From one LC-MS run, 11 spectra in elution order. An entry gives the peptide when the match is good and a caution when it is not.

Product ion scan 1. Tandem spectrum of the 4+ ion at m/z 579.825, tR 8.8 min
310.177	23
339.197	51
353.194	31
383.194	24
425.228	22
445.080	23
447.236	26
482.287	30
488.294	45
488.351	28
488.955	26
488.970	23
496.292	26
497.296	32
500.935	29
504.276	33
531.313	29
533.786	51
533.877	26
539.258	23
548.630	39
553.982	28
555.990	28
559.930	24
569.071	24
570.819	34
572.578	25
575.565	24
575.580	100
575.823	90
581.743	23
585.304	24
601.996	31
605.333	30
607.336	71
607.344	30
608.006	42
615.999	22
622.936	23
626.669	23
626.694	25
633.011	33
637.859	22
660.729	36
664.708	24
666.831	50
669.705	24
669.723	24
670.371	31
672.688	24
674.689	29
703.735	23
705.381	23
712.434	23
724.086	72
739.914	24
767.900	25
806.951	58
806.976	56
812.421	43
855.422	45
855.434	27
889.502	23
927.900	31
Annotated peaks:
ion	m/z
y2+ +YK	310.177
y16+++	607.336
b6+	705.381
b6++	353.194
b8++ +ST	447.236
b13+++	488.294
b18+++	669.705
precursor-NH3++++	575.565
First choice: PRKDAHSTLLSKKETSNLYK 90%
From protein: Protein NipSnap homolog 1 (Nipsnap1, O55125) | Order not shown by the fragments: P1-D4, A5-H6, S7-T8, L9-K13, E14-L18, Y19-K20

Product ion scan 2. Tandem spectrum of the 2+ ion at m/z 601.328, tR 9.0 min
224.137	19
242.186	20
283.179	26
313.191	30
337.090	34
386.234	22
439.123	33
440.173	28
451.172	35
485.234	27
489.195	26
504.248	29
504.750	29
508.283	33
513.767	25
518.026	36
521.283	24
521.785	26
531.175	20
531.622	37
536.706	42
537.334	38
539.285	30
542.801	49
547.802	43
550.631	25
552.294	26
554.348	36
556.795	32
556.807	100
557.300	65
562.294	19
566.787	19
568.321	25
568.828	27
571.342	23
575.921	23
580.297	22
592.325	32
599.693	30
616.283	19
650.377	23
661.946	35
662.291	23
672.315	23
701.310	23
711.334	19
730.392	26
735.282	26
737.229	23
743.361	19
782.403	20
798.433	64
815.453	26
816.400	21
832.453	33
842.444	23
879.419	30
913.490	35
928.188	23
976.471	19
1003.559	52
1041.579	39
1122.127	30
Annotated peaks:
ion	m/z
b3+ +AQL	313.191
b7+	798.433
b9++ +DK	521.283
b10++ +A	556.807
y7-H2O+	743.361
y10-NH3++	557.300
b10-H2O++	547.802
precursor-H2O++	592.325
b9++ isotope	521.785
First choice: AQLKEEVDKAA 70%

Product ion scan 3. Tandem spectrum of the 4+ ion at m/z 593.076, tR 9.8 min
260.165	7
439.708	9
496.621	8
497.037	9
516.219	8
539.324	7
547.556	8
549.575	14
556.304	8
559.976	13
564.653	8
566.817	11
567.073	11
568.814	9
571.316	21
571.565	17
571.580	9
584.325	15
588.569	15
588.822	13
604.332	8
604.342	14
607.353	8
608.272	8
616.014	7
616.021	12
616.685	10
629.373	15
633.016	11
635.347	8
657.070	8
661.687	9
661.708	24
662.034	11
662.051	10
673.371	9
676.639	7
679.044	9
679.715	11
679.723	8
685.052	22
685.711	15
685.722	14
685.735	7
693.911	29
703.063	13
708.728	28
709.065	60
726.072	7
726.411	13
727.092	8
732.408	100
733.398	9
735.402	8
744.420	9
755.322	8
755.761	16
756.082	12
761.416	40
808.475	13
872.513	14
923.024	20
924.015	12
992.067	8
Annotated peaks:
ion	m/z
y11++	629.373
y15++	872.513
y16++ +T	923.024
y18+++ +AH	685.052
y19+++ +A	708.728
y20+++ +A	732.408
y21+++ +S	761.416
y21++++	571.316
b8+	755.322
b16+++	559.976
b21+++	735.402
b7-H2O+	608.272
precursor-H2O++++	588.569
precursor-NH3++++	588.822
y21++++ isotope	571.565
y19+++ isotope	709.065
First choice: SSAAAHTEKTQIRPAKSSRPVF 90%
From protein: Glutaryl-CoA dehydrogenase, mitochondrial (Gcdh, Q60759) | Order not shown by the fragments: A5-H6, K9-Q11, I12-K16, S17-V21

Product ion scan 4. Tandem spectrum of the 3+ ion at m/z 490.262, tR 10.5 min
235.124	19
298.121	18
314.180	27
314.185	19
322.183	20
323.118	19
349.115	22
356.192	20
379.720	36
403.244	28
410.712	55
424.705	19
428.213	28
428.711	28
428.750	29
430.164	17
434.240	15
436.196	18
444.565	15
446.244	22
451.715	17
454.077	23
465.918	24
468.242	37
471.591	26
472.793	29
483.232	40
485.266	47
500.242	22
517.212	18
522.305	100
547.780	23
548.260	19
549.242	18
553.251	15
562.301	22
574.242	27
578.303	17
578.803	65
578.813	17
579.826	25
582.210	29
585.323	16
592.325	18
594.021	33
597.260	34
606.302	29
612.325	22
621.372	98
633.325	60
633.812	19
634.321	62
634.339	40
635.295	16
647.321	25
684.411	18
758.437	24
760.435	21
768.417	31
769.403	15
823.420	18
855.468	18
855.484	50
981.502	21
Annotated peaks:
ion	m/z
y4+	522.305
y5+ +V	621.372
y6+ +H	758.437
y6++	379.720
y7+ +P	855.484
y8++ +N	485.266
y10++ +AD	578.303
b3+ +GKQ	314.185
b5+ +AD	500.242
b8++ +NPH	424.705
y3-NH3+	434.240
y11-H2O++	633.325
y11-NH3++	633.812
b6-NH3+	597.260
First choice: GKQADNPHVALYR 99%
From protein: Hypoxia up-regulated protein 1 (Hyou1, Q9JKR6) | Order not shown by the fragments: G1-Q3, A4-D5, A10-R13

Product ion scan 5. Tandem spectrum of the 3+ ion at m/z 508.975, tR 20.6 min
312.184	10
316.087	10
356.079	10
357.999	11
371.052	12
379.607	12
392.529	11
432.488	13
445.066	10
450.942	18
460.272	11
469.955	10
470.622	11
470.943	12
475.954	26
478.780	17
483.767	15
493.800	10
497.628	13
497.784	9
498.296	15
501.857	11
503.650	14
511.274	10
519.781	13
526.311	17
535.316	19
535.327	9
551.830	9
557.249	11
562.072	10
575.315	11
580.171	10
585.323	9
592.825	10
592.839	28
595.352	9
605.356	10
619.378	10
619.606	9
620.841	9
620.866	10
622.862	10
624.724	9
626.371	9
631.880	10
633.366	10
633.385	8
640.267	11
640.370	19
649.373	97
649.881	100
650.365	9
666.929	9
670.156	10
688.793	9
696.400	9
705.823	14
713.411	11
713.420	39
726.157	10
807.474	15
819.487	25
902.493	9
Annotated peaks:
ion	m/z
y5+	605.356
y7+ +TL	819.487
y8++ +H	478.780
y9++ +I	535.316
y10++ +D	592.825
y11++ +L	649.373
y12++ +K	713.420
y12+++	475.954
b7+	807.474
b11++	633.366
y9-H2O++	526.311
y11-H2O++	640.370
y11++ isotope	649.881
First choice: VKLDIHTLAHHLK 99%
From protein: GTPase-activating protein and VPS9 domain-containing protein 1 (Gapvd1, Q6PAR5) | Order not shown by the fragments: A9-H11, L12-K13

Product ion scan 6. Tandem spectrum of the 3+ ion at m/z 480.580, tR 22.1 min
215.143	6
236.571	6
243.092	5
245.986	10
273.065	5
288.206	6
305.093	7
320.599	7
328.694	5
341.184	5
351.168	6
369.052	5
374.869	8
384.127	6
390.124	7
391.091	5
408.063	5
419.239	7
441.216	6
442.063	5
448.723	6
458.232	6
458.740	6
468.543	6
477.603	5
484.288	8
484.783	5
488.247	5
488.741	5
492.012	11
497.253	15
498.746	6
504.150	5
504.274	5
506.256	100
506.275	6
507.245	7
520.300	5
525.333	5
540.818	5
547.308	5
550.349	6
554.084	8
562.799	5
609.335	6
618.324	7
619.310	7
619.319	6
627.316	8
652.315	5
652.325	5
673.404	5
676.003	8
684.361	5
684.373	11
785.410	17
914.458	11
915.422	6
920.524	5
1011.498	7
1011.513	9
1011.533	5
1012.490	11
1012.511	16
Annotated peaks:
ion	m/z
y2+ +LR	288.206
y3+ +M	419.239
y4+ +Q	547.308
y5+ +H	684.361
y6+ +T	785.410
y7+ +E	914.458
y8+ +P	1011.498
y8++	506.256
y9++ +L	562.799
y10++ +E	627.316
y7-H2O++	448.723
y8-H2O++	497.253
y10-H2O++	618.324
First choice: SVELPETHQMLR 99%
From protein: Short-chain specific acyl-CoA dehydrogenase, mitochondrial (Acads, Q07417) | Order not shown by the fragments: S1-V2, L11-R12

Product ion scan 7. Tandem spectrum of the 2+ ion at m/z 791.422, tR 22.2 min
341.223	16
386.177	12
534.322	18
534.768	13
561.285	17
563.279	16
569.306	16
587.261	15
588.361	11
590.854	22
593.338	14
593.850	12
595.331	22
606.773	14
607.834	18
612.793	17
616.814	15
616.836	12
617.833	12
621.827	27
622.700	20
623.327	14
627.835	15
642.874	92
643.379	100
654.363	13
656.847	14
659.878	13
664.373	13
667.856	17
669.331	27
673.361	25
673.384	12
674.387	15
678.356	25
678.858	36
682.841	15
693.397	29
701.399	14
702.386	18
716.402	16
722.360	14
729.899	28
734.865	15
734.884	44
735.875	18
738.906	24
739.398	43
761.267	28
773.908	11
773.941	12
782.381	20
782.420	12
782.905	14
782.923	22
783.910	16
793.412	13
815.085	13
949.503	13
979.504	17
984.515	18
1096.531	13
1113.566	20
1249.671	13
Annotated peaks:
ion	m/z
y6+	693.397
y8+ +YQ	984.515
y9+ +E	1113.566
y12++ +NLQ	734.884
b3+ +LNL	341.223
b10++	616.836
b11++ +L	673.384
b12++ +M	738.906
y5-H2O+	588.361
y9-NH3+	1096.531
y10-NH3++	612.793
y11-NH3++	669.331
b10-H2O++	607.834
b11-H2O++	664.373
b12-H2O++	729.899
precursor-H2O++	782.420
precursor-NH3++	782.905
precursor-H2O++ isotope	782.923
First choice: LNLQEYQSKKLMS 99%
From protein: Succinate--CoA ligase [GDP-forming] subunit beta, mitochondrial (Suclg2, Q9Z2I8) | Order not shown by the fragments: N2-L3, Y6-Q7, S8-K10

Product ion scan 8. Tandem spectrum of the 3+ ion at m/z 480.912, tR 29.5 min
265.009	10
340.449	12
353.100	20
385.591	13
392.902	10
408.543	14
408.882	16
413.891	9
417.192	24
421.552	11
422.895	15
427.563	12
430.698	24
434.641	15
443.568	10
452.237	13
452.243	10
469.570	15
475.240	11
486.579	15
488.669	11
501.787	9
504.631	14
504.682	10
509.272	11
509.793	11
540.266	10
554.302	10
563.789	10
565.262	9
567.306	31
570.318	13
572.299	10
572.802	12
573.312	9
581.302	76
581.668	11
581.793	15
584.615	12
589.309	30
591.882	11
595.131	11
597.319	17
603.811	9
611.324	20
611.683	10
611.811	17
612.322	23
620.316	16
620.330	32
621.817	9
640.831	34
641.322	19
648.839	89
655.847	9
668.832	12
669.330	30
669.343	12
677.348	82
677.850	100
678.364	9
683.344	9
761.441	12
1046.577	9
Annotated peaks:
ion	m/z
y3+ +HFN	417.192
y9++	620.330
y9+++	413.891
y10++ +G	648.839
y11++ +G	677.348
b10++	581.302
y9-NH3++	611.811
y11-NH3++	668.832
b10-H2O++	572.299
b10-NH3++	572.802
precursor-NH3+++	475.240
y11++ isotope	677.850
First choice: SGGPFRFKFHFN 90%
From protein: DnaJ homolog subfamily C member 3 (Dnajc3, Q91YW3) | Order not shown by the fragments: P4-F9, F11-N12

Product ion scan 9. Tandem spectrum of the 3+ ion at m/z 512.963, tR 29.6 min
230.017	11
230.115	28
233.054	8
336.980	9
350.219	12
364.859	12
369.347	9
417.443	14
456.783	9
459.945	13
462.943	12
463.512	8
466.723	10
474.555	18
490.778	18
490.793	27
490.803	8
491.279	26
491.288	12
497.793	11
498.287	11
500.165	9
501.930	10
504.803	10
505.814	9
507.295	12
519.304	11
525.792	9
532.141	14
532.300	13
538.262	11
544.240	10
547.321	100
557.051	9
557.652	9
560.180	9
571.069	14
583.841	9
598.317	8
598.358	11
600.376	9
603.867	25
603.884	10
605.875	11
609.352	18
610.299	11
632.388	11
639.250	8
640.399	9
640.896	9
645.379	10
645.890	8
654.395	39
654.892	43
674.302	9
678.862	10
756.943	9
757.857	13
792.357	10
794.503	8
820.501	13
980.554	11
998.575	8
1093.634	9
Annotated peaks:
ion	m/z
y2+ +PN	230.115
b5+	598.358
b7+ +PV	794.503
b9+ +AD	980.554
b9++	490.778
b10+ +I	1093.634
b10++	547.321
b11++ +I	603.867
b12++ +T	654.395
b12-H2O++	645.379
precursor-NH3+++	507.295
b12++ isotope	654.892
First choice: RDKVVPVADIITPN 90%
From protein: Pyridoxal kinase (Pdxk, Q8K183) | Order not shown by the fragments: R1-V5, P6-V7, A8-D9, P13-N14

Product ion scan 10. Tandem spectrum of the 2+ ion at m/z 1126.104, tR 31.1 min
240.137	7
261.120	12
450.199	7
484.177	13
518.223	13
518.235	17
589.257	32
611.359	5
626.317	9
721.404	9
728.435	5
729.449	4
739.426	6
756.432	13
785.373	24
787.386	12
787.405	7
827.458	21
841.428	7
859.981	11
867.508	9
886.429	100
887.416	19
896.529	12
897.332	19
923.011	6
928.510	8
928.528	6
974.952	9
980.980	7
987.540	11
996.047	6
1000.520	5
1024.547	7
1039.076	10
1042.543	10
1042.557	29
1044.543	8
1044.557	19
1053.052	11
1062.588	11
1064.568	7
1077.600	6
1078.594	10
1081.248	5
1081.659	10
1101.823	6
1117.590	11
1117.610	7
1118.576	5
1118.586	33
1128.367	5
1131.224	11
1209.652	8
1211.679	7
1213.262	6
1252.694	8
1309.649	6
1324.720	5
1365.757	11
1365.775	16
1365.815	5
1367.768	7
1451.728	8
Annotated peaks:
ion	m/z
y2+ +NQ	261.120
y4+ +QE	518.223
y5+ +A	589.257
y7+ +PV	785.373
y8+ +T	886.429
y11+ +PII	1209.652
b7+	756.432
b8+ +A	827.458
b9+ +T	928.510
b10+ +N	1042.557
b12+ +PI	1252.694
b13+ +I	1365.775
b17++	867.508
b19++ +QE	996.047
b20++ +N	1053.052
b2-H2O+	240.137
b10-H2O+	1024.547
b18-NH3++	923.011
b19-NH3++	987.540
b20-NH3++	1044.557
a7+	728.435
precursor-NH3++	1117.590
First choice: EKIQASVATNPIITPVAQENQ 99%
From protein: Apolipoprotein E (Apoe, P08226) | Order not shown by the fragments: E1-V7, P11-I12, P15-V16, Q18-E19

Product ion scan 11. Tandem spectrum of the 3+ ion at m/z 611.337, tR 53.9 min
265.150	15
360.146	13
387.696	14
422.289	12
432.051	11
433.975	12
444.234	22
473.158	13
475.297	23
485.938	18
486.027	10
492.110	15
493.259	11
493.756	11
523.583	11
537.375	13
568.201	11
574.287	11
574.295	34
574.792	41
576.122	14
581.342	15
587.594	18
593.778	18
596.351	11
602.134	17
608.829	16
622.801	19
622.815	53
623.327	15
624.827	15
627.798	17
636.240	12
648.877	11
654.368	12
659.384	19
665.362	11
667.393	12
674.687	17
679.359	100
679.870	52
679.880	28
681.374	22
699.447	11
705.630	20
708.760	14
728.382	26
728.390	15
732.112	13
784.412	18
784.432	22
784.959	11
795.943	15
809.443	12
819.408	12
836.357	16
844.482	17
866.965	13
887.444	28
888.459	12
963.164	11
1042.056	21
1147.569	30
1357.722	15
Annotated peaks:
ion	m/z
y2+ +FV	265.150
y4+ +PL	475.297
b6++	387.696
b7+ +I	887.444
b7++	444.234
b9+ +PY	1147.569
b9++	574.287
b10++ +P	622.815
b11+ +L	1357.722
b11++	679.359
b13++ +PL	784.432
First choice: MTHRTFIPYPLPLFV 90%
From protein: NADH dehydrogenase [ubiquinone] 1 alpha subcomplex subunit 9, mitochondrial (Ndufa9, Q9DC69) | Order not shown by the fragments: M1-F6, P8-Y9, P12-L13, F14-V15

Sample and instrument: Origin (species): Mus musculus. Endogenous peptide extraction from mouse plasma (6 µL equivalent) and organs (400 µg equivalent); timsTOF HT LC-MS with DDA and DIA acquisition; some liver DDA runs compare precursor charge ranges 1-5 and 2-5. The sample: material: liver; extract: endogenous peptide extract. The experiment did not involve protease digestion of the sample. Instrument = timsTOF HT.